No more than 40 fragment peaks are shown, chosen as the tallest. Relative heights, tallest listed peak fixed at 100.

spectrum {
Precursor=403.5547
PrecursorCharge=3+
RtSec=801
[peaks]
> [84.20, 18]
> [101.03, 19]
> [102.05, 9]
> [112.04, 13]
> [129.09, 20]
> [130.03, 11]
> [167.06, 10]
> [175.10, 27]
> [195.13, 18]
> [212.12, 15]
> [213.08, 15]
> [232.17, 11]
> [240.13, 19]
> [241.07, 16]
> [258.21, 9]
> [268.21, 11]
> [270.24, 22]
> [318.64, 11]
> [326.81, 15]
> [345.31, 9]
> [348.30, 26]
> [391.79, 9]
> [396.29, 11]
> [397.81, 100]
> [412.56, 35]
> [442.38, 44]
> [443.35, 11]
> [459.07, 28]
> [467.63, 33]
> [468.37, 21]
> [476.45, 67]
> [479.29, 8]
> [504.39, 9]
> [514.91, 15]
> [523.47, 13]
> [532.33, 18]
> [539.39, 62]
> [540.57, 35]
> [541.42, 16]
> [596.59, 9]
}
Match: QEQQRPPLGR
Chance of being right: 0.99
Modified residues: none
Formula: C50H85N19O16
Monoisotopic mass: 1207.6422 Da
Precursor mass error: +0.1 ppm
Intensity explained: 53%
Bonds covered: 8 of 9
Organism: Toxoplasma gondii
Measured neutral mass: 1207.642 Da
Residues the ladder does not order: Q1-E2
Peak assignments: 175.10 (y1), 232.17 (y2), 345.31 (y3), 442.38 (y4), 539.39 (y5), 270.24 (y5^2+), 348.30 (y6^2+), 412.56 (y7^2+), 476.45 (y8^2+), 258.21 (b2), 240.13 (b2-18), 101.03 (a1), 397.81 (parent-18^3+), 443.35 (y4 isotope)

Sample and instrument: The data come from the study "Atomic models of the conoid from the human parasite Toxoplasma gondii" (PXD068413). Sample origin: Toxoplasma gondii. The digest was prepared with trypsin. Instrument = Orbitrap Eclipse. MS2 resolution: low (0.5 m/z tolerance).